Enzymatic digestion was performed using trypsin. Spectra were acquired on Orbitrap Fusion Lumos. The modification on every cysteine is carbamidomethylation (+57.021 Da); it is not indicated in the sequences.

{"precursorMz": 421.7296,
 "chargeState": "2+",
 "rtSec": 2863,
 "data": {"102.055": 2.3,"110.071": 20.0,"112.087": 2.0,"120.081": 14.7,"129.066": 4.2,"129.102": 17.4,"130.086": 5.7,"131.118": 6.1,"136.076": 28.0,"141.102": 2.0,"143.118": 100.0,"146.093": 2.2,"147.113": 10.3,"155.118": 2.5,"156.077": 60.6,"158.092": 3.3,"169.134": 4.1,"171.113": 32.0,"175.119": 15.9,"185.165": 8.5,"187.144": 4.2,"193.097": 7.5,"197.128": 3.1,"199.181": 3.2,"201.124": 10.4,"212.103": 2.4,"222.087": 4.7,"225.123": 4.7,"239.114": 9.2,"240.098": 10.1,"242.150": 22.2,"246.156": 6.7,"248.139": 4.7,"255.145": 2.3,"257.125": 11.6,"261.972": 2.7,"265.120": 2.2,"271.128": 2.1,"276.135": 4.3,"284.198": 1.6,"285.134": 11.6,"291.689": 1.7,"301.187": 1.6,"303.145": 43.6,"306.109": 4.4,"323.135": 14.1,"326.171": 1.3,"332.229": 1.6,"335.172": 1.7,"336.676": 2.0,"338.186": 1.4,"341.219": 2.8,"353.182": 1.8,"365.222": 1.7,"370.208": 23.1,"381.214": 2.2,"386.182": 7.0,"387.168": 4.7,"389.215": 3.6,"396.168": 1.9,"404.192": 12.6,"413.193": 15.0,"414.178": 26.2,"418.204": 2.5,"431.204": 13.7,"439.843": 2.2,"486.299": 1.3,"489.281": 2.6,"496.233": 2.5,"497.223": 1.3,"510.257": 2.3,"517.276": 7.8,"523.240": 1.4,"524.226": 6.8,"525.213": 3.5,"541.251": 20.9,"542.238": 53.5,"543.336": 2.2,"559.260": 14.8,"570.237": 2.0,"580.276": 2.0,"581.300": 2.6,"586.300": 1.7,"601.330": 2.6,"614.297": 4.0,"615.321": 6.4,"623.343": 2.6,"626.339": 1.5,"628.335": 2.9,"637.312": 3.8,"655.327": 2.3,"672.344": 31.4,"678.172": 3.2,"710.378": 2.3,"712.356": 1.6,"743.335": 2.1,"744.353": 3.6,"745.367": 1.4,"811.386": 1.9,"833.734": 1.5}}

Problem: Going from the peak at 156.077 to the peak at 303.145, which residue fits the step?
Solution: The residue matching the gap of 147.068 is phenylalanine (F), residue mass 147.068.

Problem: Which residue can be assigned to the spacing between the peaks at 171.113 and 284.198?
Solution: The observed gap, 113.085, agrees with the residue mass of leucine or isoleucine (L/I), 113.084.

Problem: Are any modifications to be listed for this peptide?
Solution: None to report.

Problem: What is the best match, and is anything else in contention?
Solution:
1. AVIQQFH [95%]

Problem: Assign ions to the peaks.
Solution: y1 +H = 156.08; y2 +F = 303.15; y3 +Q = 431.20; y4 +Q = 559.26; y5 +I = 672.34; y5^2 = 336.68; b2 +AV = 171.11; b3 +I = 284.20; y2-H2O = 285.13; y3-H2O = 413.19; y3-NH3 = 414.18; y4-H2O = 541.25; y4-NH3 = 542.24; a2 = 143.12; int IQ = 242.15; int QF-CO = 248.14; int QQ = 257.13; int QF = 276.14; int VIQ = 341.22; int IQQ = 370.21; int QQF = 404.19; int IQQF = 517.28; immonium H = 110.07; immonium F = 120.08

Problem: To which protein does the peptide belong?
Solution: DJ-1/PfpI domain-containing protein (g.25156, A0A1B6FG62, Cuerna arida), residues 44 to 50.

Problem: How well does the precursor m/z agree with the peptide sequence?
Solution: The error is 0.0 ppm relative to the theoretical m/z of 421.7296.